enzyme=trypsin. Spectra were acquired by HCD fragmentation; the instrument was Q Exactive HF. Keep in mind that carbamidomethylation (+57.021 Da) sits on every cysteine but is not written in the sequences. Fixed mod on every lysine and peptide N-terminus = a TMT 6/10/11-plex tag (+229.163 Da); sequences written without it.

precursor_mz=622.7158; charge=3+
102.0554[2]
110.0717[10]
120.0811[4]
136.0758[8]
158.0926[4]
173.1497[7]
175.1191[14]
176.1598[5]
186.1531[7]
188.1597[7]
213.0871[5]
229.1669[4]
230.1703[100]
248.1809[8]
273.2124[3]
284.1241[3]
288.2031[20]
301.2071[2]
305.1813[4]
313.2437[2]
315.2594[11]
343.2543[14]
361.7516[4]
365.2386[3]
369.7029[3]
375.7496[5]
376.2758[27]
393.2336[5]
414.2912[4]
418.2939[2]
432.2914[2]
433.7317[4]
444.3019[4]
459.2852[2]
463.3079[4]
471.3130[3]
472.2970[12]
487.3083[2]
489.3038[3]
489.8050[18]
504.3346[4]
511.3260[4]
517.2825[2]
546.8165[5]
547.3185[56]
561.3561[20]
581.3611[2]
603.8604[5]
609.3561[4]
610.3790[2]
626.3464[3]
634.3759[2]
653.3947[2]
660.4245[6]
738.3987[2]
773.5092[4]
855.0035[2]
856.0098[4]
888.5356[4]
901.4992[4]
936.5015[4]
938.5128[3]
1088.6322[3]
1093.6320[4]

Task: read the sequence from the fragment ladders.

Precursor neutral mass is 1865.126 Da (m/z 622.7158, charge state 3+).

The y-ion series, read from the C-terminus, with a start of 19.018 (water plus a proton):
y1 376.2758: +357.2580 = K(+229.16)
y2 504.3346: +128.0588 = Q
y3 561.3561: +57.0215 = G
y4 660.4245: +99.0684 = V
y5 773.5092: +113.0847 = L/I
y6 888.5356: +115.0264 = D
Last y ion to MH+: 977.60 = an unassigned stretch

The b-ion series, read from the N-terminus, with a start of 1.007 (one proton):
b1 393.2336: +392.2263 = Y with the terminal +229.16
b? 1093.6320: +700.3984 = an unassigned stretch

Joining the ladders at b 393.2336 and y 888.5356: 585.37 = an unassigned stretch

So far the sequence reads Y<gap 585.37>DLVGQK, with masses in place of the unread parts. I and L are not distinguished.

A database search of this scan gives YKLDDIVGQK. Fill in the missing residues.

585.37 = K[TMT6plex]LD (calculated 585.369)
Calculated mass 1865.123 Da; observed 1865.126 Da.

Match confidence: almost certain
Peaks accounted for:
m/z 136.0758: immonium Y
m/z 230.1703: cleaved tag
m/z 365.2386: a1
m/z 375.7496: b2^2
m/z 376.2758: y1
m/z 393.2336: b1
m/z 432.2914: b3^2
m/z 487.3083: y2-17
m/z 489.8050: b4^2
m/z 504.3346: y2
m/z 547.3185: b5^2
m/z 561.3561: y3
m/z 603.8604: b6^2
m/z 653.3947: b7^2
m/z 660.4245: y4
m/z 773.5092: y5
m/z 888.5356: y6
m/z 1093.6320: b5